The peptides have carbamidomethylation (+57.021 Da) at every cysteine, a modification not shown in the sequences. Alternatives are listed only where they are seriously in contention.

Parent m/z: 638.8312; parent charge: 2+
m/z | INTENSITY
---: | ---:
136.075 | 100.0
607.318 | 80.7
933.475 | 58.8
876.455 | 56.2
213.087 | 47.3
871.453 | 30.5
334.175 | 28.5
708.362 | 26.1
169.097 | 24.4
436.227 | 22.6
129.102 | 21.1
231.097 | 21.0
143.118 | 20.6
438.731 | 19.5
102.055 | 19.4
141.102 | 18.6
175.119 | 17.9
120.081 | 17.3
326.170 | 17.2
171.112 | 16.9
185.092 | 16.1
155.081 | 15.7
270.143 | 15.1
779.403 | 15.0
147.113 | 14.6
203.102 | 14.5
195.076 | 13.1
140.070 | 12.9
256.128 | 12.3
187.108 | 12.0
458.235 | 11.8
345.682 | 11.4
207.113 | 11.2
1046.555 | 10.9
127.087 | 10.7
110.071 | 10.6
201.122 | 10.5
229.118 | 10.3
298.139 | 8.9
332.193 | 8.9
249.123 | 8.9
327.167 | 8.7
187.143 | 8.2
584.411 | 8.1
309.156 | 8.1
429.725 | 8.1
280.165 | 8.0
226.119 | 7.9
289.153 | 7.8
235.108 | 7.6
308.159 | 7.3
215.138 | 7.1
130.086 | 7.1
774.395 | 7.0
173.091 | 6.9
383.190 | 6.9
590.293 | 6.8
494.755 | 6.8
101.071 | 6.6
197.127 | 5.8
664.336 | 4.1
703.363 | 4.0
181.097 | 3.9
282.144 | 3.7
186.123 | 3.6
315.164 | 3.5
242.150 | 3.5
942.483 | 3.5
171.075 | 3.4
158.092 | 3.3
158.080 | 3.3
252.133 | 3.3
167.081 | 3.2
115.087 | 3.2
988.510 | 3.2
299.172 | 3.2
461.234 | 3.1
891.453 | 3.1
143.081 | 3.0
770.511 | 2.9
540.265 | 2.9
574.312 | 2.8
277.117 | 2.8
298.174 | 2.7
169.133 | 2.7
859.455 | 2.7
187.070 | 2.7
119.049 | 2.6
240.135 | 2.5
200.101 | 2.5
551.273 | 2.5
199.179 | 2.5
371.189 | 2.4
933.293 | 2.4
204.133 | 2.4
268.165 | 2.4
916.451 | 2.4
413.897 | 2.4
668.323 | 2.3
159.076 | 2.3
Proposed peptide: ETLGPATPTSFR (0.99)
Cleavages seen: 8 of 11
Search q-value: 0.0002
From protein: Protein kinase domain-containing protein (PANT1444_LOCUS18607, A0A7S0HZJ0)
Protein's organism: Phaeocystis antarctica
Peak assignments: 175.119 (y1), 607.318 (y5), 708.362 (y6), 779.403 (y7), 876.455 (y8), 438.731 (y8²⁺), 933.475 (y9), 1046.555 (y10), 574.312 (y11²⁺), 231.097 (b2), 158.092 (y1-NH3), 590.293 (y5-NH3), 345.682 (y6-H2O²⁺), 429.725 (y8-H2O²⁺), 916.451 (y9-NH3), 458.235 (y9-H2O²⁺), 213.087 (b2-H2O), 326.170 (b3-H2O), 383.190 (b4-H2O), 102.055 (a1), 203.102 (a2), 127.087 (internal-GP-CO), 141.102 (internal-PA-CO), 143.118 (internal-LG-CO), 155.081 (internal-GP), 169.097 (internal-PA), 171.112 (internal-LG), 173.091 (internal-AT), 187.143 (internal-TL-CO), 197.127 (internal-TL-H2O), 207.113 (internal-SF-CO), 215.138 (internal-TL), 226.119 (internal-GPA), 235.108 (internal-SF), 252.133 (internal-PAT-H2O), 268.165 (internal-LGP), 270.143 (internal-PAT), 327.167 (internal-GPAT), 371.189 (internal-ATPT), 120.081 (F immonium)

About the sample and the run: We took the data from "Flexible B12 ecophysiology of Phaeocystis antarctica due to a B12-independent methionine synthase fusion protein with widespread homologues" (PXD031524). The sample was sourced from Phaeocystis antarctica. The digesting enzyme was trypsin. The instrument used was Q Exactive.